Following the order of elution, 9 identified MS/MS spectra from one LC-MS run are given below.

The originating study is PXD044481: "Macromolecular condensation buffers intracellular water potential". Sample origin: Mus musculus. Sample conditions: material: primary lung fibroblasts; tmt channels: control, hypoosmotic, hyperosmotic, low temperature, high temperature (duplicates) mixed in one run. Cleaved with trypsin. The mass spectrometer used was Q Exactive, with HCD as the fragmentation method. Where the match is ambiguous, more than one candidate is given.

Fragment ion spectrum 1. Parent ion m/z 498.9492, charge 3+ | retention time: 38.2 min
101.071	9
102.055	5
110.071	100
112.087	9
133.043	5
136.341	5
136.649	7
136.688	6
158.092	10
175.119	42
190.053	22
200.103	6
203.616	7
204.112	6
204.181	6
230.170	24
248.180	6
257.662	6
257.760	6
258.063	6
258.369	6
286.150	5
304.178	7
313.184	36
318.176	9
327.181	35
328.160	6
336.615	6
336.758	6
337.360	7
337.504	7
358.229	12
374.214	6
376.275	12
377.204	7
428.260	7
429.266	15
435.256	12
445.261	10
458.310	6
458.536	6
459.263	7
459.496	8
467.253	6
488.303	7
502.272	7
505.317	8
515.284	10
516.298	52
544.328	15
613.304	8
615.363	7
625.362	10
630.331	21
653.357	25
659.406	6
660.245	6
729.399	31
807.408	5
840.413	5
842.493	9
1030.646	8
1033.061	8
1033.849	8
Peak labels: y1 at 175.119, y3 at 374.214, y4 at 502.272, y5 at 630.331, y6 at 729.399, b1 at 358.229, b2 at 429.266, b3 at 516.298, b4 at 653.357, b4^2+ at 327.181, y1-NH3 at 158.092, y2-NH3 at 286.150, y5-NH3 at 613.304, b4-H2O^2+ at 318.176, a3 at 488.303, a4 at 625.362, int(QA) at 200.103, int(QQA) at 328.160, immonium Q at 101.071, immonium H at 110.071, immonium R-NH3 at 112.087, tag ion at 230.170
ID: (tmt)-QASHIVQQAQR
Estimated confidence: 0.99

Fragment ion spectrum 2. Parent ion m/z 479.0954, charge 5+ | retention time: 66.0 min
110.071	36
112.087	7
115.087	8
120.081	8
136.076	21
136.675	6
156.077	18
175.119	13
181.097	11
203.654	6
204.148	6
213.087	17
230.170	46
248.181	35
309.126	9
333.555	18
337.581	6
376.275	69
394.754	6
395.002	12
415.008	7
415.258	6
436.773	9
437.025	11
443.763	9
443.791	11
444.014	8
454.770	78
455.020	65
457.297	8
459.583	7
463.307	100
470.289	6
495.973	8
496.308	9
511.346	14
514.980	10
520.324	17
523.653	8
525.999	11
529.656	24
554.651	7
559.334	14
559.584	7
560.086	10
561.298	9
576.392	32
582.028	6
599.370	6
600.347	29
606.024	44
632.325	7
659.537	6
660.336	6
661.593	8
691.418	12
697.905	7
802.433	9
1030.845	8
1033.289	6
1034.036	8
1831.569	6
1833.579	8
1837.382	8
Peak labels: y1 at 376.275, y2 at 463.307, y3 at 576.392, y4 at 691.418, y9^2+ at 600.347, b5^3+ at 333.555, b13^3+ at 606.024, immonium R-NH3 at 112.087, tag ion at 230.170
ID: (tmt)-K(tmt)GPTRPPRPGTPDLSK(tmt)
Estimated confidence: 0.90

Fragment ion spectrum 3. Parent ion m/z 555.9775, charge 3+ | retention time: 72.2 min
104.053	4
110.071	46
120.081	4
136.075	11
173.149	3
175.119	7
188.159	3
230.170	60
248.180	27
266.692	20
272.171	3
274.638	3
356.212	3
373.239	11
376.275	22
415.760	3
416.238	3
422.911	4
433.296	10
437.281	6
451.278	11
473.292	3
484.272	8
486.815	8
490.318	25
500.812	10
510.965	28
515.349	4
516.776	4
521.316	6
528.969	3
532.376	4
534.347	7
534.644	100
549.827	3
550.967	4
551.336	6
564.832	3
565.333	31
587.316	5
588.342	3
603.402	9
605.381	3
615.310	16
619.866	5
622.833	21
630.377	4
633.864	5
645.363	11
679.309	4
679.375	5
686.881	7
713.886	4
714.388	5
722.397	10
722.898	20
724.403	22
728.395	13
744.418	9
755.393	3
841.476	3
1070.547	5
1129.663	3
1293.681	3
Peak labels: y1 at 376.275, y2 at 532.376, y2^2+ at 266.692, y8^2+ at 588.342, y9^2+ at 645.363, b4 at 679.309, y2-NH3 at 515.349, y3-NH3 at 630.377, y4-NH3 at 744.418, b3-CH4SO at 484.272, b4-CH4SO at 615.310, b5-CH4SO at 728.395, b6-CH4SO at 841.476, b8-CH4SO at 1070.547, parent-CH4SO^3+ at 534.644, immonium M at 104.053, tag ion at 230.170
ID: (tmt)-M(ox)NGMLLNDRK(tmt)
Estimated confidence: 0.90

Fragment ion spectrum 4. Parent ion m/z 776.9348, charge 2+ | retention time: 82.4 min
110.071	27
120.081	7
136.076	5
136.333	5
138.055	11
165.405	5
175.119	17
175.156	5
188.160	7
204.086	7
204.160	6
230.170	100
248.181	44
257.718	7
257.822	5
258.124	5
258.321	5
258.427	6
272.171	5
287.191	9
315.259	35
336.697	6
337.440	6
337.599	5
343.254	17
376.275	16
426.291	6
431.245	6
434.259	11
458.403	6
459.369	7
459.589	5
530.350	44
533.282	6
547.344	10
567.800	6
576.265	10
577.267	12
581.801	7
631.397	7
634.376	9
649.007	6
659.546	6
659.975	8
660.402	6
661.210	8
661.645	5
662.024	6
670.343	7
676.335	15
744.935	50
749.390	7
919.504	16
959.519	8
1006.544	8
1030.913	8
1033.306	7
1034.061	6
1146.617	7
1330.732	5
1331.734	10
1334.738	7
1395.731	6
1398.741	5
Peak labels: y1 at 376.275, y7 at 919.504, y8 at 1006.544, b1 at 287.191, b2 at 434.259, b3 at 547.344, b4 at 634.376, immonium F at 120.081, tag ion at 230.170
ID: (tmt)-GFLSPGSQSSK(tmt)
Estimated confidence: 0.90

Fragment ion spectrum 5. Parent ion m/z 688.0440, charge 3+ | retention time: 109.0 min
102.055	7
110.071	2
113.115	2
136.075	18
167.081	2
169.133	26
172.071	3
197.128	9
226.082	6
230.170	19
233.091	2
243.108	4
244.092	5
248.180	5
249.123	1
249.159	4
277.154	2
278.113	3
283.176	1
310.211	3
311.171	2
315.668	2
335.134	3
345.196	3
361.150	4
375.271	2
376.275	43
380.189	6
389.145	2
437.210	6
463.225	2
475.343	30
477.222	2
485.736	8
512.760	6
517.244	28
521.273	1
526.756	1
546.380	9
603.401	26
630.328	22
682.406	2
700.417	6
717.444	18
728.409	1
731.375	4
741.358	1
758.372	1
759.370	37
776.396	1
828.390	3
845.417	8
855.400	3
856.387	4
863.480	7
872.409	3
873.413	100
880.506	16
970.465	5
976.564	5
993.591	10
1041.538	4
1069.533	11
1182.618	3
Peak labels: y1 at 376.275, y2 at 475.343, y3 at 546.380, y4 at 603.401, y5 at 717.444, y6 at 880.506, y7 at 993.591, b1 at 345.196, b3 at 517.244, b4 at 630.328, b5 at 759.370, b6 at 873.413, b7 at 970.465, b8 at 1069.533, b9 at 1182.618, y5-NH3 at 700.417, y6-NH3 at 863.480, y7-NH3 at 976.564, b5-H2O at 741.358, b6-H2O at 855.400, b6-NH3 at 856.387, a5 at 731.375, a6 at 845.417, a8 at 1041.538, int(PV-CO) at 169.133, int(NG) at 172.071, int(PV) at 197.128, int(EN-H2O) at 226.082, int(NGA) at 243.108, int(EN) at 244.092, int(LY-CO) at 249.159, int(LY) at 277.154, int(YN) at 278.113, int(PVL) at 310.211, int(NPV) at 311.171, int(YNG) at 335.134, immonium E at 102.055, immonium Y at 136.075, tag ion at 230.170
ID: (tmt)-DGDLENPVLYNGAVK(tmt)
Estimated confidence: 0.99

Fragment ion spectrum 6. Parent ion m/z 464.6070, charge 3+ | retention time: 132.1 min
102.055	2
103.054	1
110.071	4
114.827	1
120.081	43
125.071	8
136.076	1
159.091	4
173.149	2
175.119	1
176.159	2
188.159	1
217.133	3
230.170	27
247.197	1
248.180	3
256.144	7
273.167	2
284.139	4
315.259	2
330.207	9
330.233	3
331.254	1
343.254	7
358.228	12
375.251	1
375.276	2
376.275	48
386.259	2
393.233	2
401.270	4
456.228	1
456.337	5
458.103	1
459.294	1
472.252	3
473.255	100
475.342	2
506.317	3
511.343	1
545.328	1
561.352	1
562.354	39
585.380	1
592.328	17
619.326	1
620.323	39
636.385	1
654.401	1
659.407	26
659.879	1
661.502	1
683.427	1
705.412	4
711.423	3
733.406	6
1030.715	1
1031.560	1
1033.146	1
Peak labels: y1 at 376.275, y2 at 562.354, y3 at 659.407, y3^2+ at 330.207, b1 at 358.228, b2 at 473.255, b3 at 620.323, b4 at 733.406, y2-NH3 at 545.328, y2-NH3^2+ at 273.167, b2-NH3 at 456.228, a1 at 330.233, a3 at 592.328, a4 at 705.412, int(PW-CO) at 256.144, int(PW) at 284.139, immonium F at 120.081, immonium W at 159.091, tag ion at 230.170
ID: (tmt)-QDFLPWK(tmt)
Estimated confidence: 0.98

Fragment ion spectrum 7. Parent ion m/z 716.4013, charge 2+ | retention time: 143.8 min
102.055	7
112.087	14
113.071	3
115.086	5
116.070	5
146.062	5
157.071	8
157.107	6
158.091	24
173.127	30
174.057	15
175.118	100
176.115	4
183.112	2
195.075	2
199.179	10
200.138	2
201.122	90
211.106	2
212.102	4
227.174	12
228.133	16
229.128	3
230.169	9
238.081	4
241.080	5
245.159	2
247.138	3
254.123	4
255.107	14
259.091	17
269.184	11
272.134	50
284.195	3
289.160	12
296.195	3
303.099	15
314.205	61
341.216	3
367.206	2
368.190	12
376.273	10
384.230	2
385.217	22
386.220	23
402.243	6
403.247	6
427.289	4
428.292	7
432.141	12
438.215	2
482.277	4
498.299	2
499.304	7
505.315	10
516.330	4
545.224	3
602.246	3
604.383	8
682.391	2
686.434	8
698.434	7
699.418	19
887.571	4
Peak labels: y1 at 376.273, y2 at 505.315, y3 at 604.383, y6 at 887.571, b1 at 174.057, b2 at 303.099, b3 at 432.141, b4 at 545.224, b5 at 602.246, a1 at 146.062, immonium E at 102.055, tag ion at 230.169
ID: (ac)-MEEIGILVEK(tmt)
Estimated confidence: 0.90

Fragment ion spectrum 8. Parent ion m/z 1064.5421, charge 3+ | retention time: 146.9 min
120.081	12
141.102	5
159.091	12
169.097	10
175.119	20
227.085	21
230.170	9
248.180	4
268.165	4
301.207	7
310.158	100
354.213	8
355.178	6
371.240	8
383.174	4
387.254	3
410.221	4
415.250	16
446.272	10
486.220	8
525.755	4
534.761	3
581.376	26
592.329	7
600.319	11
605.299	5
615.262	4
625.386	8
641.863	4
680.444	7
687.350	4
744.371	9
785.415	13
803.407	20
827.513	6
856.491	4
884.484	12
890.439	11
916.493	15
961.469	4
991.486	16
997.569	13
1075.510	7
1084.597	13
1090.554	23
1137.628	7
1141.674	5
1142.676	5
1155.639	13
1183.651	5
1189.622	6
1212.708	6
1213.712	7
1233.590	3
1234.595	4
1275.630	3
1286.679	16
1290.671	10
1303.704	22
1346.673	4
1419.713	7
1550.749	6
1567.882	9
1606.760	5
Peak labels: y1 at 175.119, y7 at 605.299, y11 at 961.469, y12 at 1075.510, y14 at 1275.630, y15 at 1346.673, b6 at 803.407, b7 at 916.493, b10 at 1183.651, immonium F at 120.081, tag ion at 230.170
ID: (tmt)-SPSQSSLPAVVVETFSATVNGAVEGSAGTGR
Estimated confidence: 0.90

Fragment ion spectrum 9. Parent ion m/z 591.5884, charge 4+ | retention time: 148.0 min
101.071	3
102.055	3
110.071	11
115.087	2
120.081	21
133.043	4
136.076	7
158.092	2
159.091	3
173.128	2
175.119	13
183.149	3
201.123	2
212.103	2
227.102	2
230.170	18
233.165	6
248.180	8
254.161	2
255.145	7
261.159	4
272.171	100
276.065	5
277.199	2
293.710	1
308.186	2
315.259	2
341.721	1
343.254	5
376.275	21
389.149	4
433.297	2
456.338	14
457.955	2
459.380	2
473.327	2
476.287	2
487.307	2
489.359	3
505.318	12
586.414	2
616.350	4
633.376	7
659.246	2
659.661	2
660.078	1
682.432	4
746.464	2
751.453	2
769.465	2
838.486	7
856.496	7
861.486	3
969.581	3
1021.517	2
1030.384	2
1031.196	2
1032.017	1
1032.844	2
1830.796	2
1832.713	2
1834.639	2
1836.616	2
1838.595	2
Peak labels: y1 at 376.275, y2 at 505.318, y3 at 633.376, y4 at 746.464, y5 at 861.486, y6 at 1021.517, b1 at 343.254, b2 at 456.338, b4 at 682.432, b5 at 769.465, b6 at 856.496, b7 at 969.581, y2-H2O at 487.307, y3-NH3 at 616.350, y3-H2O^2+ at 308.186, b5-H2O at 751.453, b6-H2O at 838.486, a1 at 315.259, int(LC(cam)D) at 389.149, immonium Q at 101.071, immonium E at 102.055, immonium F at 120.081, immonium C(cam) at 133.043, tag ion at 230.170
ID: (tmt)-ILPESSILFLC(cam)DLQEK(tmt)
Estimated confidence: 0.99